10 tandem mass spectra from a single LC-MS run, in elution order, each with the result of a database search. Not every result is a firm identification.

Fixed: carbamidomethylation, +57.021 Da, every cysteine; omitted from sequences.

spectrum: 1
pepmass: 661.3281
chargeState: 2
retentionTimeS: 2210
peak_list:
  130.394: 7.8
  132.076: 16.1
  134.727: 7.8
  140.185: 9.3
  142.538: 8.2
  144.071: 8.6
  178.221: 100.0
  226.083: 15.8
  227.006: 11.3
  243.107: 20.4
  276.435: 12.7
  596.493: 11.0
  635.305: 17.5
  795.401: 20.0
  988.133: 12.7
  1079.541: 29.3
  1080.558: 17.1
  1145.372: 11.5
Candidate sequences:
#1 NQGNLYDK[GG]AGK [low]
#2 NQGNLYDKAGK[GG] [very low]
The peaks do not settle the modification site.
Assigned peaks for the leading candidate: 226.083 = b2-NH3, 243.107 = b2, 795.401 = y6, 1079.541 = y9

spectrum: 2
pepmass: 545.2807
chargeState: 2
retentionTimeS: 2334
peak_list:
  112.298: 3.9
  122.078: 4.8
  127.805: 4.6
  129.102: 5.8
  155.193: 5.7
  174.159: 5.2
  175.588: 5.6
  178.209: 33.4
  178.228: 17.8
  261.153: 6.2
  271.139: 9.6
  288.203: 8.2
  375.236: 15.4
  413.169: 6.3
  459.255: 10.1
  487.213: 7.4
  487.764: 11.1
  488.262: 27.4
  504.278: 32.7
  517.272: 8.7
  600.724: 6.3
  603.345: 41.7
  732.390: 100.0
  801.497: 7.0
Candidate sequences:
#1 DK[GG]EVESLR [high]
Assigned peaks: 288.203 = y2, 375.236 = y3, 487.213 = b3, 487.764 = y7 2+, 504.278 = y4, 603.345 = y5, 732.390 = y6

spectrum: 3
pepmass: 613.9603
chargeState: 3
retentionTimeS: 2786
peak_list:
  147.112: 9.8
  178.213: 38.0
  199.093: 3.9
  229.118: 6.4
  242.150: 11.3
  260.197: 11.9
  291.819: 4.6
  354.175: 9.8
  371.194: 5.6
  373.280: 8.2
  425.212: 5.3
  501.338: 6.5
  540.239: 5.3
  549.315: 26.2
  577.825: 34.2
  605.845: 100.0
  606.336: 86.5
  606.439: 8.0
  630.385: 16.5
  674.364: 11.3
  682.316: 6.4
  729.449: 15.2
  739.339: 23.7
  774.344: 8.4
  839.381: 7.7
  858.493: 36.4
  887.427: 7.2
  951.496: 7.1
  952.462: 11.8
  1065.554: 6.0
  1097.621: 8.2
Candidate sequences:
#1 LQELCSK[GG]QGAADYSR [fairly high]
Assigned peaks: 242.150 = b2, 371.194 = b3, 425.212 = y3, 540.239 = y4, 682.316 = y6, 739.339 = y7

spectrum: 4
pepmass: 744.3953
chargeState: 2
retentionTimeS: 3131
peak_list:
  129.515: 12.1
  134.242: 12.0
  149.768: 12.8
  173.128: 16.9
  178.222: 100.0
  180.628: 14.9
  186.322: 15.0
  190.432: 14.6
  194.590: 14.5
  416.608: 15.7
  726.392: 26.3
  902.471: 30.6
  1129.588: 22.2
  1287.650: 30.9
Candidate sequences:
#1 SIGTGGIQDLK[GG]ER [fairly high]
Assigned peaks: 173.128 = a2, 902.471 = y6, 1129.588 = y9, 1287.650 = y11

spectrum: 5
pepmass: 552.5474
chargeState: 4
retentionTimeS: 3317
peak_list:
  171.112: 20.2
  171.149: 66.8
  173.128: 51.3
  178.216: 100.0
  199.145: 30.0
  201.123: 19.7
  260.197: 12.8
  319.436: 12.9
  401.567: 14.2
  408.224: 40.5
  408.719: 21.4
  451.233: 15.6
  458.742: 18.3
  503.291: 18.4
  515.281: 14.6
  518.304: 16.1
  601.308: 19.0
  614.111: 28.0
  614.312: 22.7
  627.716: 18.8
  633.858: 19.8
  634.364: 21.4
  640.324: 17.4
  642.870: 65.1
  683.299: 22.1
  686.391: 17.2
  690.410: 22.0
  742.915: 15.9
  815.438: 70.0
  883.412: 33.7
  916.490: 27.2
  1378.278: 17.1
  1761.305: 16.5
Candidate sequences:
#1 VVSISSEHLEPITPTK[GG]NNK [low]
#2 VVSISSEHLEPITPTKNNK[GG] [very low]
The peaks do not settle the modification site.
Assigned peaks for the leading candidate: 171.149 = a2, 199.145 = b2, 408.224 = y6 2+, 458.742 = y7 2+, 515.281 = y8 2+, 815.438 = y6, 916.490 = y7

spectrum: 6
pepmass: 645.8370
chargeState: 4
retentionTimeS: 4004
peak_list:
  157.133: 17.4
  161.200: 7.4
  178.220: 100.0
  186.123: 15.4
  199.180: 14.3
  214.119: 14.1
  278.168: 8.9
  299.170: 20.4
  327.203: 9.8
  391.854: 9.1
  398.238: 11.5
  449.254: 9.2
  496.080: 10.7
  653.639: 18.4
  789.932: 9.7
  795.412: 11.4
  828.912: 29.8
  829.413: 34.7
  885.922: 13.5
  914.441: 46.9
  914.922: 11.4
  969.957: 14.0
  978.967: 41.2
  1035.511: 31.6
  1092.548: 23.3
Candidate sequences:
#1 AINVLLEGNPDTHSWEMVGKK[GG]K [very low]
#2 AINVLLEGNPDTHSWEMVGKKK[GG] [very low]
#3 AINVLLEGNPDTHSWEMVGK[GG]KK [very low]
The peaks do not settle the modification site.
Assigned peaks for the leading candidate: 157.133 = a2, 186.123 = internal GK, 214.119 = internal NV, 299.170 = b3, 327.203 = internal INV, 398.238 = b4, 828.912 = y13 2+, 829.413 = y13 2+ isotope, 885.922 = y14 2+, 914.441 = y15 2+, 969.957 = y16-H2O 2+, 978.967 = y16 2+, 1035.511 = y17 2+

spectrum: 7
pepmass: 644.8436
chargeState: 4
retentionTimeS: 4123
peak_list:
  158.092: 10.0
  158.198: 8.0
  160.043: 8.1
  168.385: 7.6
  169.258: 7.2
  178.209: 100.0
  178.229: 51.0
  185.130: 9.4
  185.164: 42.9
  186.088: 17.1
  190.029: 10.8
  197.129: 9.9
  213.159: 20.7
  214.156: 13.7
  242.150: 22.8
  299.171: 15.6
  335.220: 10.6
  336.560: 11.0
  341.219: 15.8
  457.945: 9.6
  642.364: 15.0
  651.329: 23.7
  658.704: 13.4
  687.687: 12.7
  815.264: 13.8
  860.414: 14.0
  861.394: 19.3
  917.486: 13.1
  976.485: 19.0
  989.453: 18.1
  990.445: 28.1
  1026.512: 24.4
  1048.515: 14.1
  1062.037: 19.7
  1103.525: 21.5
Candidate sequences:
#1 VIQIATSSSTAK[GG]NLMQFHTVGTK [fairly high]
Assigned peaks: 185.164 = a2, 213.159 = b2, 341.219 = b3, 642.364 = y6, 917.486 = y8, 1026.512 = y18 2+, 1048.515 = y9, 1062.037 = y19 2+

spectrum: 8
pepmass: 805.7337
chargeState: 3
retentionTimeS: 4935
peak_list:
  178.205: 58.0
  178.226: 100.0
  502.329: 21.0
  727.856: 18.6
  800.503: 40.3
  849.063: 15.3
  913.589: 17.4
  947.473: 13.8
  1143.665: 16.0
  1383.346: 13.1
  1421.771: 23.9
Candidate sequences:
#1 GSCGLEYNLDYTELGLQK[GG]LK [fairly high]
Assigned peaks: 800.503 = y6, 913.589 = y7, 1421.771 = y11

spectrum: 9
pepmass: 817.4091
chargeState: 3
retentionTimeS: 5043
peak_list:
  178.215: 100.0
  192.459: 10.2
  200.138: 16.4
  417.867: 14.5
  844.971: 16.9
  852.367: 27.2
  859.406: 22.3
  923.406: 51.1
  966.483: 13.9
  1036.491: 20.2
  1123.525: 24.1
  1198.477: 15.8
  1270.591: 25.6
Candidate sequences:
#1 QVEGK[GG]NPVTIFSLATNEM[Oxidation]WR [fairly high]
Assigned peaks: 200.138 = a2, 852.367 = y6, 859.406 = y7-CH4SO, 923.406 = y7, 1036.491 = y8, 1123.525 = y9, 1270.591 = y10

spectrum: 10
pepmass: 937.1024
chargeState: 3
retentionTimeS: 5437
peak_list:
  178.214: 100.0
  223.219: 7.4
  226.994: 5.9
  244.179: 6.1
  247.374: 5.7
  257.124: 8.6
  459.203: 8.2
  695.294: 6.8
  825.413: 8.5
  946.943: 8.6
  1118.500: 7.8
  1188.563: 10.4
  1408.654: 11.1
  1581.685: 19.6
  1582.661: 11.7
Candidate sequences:
#1 GAQAMQFGQPLVFDMAYENYMK[GG]R [low]
Assigned peaks: 257.124 = b3, 459.203 = b5, 825.413 = y5, 1188.563 = y8, 1581.685 = y11

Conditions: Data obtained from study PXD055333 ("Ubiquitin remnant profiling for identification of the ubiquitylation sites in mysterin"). The sample analysed here came from Homo sapiens. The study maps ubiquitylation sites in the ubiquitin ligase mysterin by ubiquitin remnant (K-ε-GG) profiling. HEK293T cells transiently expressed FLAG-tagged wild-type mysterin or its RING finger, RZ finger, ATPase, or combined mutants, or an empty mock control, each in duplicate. Experimental condition: strain: HEK293T; material: cells; extract: K-ε-GG ubiquitin remnant peptide enrichment. The digest was prepared with trypsin. Acquisition: HCD on Orbitrap Fusion Lumos.